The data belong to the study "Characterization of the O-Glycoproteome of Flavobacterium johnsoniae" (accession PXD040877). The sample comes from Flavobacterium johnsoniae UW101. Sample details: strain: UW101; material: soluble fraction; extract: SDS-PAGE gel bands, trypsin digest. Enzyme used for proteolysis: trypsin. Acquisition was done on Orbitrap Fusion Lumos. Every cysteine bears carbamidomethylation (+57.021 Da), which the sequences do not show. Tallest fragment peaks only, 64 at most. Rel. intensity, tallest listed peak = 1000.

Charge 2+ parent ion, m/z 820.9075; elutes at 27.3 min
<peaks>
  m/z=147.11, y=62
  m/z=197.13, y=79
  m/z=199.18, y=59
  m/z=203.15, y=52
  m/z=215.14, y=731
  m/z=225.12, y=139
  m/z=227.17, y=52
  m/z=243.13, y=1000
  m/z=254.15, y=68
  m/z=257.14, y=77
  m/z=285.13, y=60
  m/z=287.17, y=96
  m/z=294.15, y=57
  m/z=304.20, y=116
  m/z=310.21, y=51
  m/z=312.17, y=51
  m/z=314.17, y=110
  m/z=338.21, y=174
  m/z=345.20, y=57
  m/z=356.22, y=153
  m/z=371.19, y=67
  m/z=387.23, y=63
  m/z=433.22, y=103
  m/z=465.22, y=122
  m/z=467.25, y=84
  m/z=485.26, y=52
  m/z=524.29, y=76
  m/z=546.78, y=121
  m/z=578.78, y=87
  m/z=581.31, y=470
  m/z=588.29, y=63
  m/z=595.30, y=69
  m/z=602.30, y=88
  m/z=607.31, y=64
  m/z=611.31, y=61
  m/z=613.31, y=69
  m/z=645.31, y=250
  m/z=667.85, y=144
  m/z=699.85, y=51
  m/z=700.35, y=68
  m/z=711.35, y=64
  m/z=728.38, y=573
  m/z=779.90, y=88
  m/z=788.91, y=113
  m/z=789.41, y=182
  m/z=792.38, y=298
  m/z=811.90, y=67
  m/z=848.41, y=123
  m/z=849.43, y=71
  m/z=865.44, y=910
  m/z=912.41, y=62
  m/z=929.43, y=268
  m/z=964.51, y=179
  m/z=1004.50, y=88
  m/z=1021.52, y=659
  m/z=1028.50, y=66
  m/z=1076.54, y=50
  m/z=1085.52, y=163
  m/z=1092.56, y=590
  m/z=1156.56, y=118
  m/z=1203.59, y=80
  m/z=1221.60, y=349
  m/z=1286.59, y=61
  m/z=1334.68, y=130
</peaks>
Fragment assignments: int(LL-CO) = 199.18 | y1 = 203.15 | a2 = 215.14 | b2-H2O = 225.12 | int(LL) = 227.17 | b2 = 243.13 | int(HF-CO) = 257.14 | int(HF) = 285.13 | y2-NH3 = 287.17 | int(GVH) = 294.15 | y2 = 304.20 | int(LEA) = 314.17 | b3-H2O = 338.21 | b3 = 356.22 | int(LEAG) = 371.19 | y3-CH4SO = 387.23 | y3-H2O = 433.22 | y7 2+ = 465.22 | b4-H2O = 467.25 | b4 = 485.26 | y4-CH4SO = 524.29 | y10-CH4SO 2+ = 546.78 | y10 2+ = 578.78 | y5-CH4SO = 581.31 | y4 = 588.29 | b6-H2O = 595.30 | b6 = 613.31 | y5 = 645.31 | y12-CH4SO 2+ = 667.85 | y12 2+ = 699.85 | y12 2+ iso1 = 700.35 | y6-CH4SO = 728.38 | precursor-CH4SO 2+ = 788.91 | precursor-CH4SO 2+ iso1 = 789.41 | y6 = 792.38 | precursor-H2O 2+ = 811.90 | b8 = 849.43 | y7-CH4SO = 865.44 | y7-NH3 = 912.41 | y7 = 929.43 | y8-CH4SO = 964.51 | y9-CH4SO = 1021.52 | y8 = 1028.50 | y9 = 1085.52 | y10-CH4SO = 1092.56 | y10 = 1156.56 | y11-CH4SO = 1221.60
What it could be:
#1 ELLEAGVHFGHM[Oxidation]TR[Dimethyl] (highly likely)
Modifications: oxidation on M12 and dimethylation on R14; Theoretical neutral mass: 1639.8141 Da; Bond coverage: 11 of 13; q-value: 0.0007; Organism: Flavobacterium johnsoniae; Order not shown by the fragments: E1-L2, H11-M12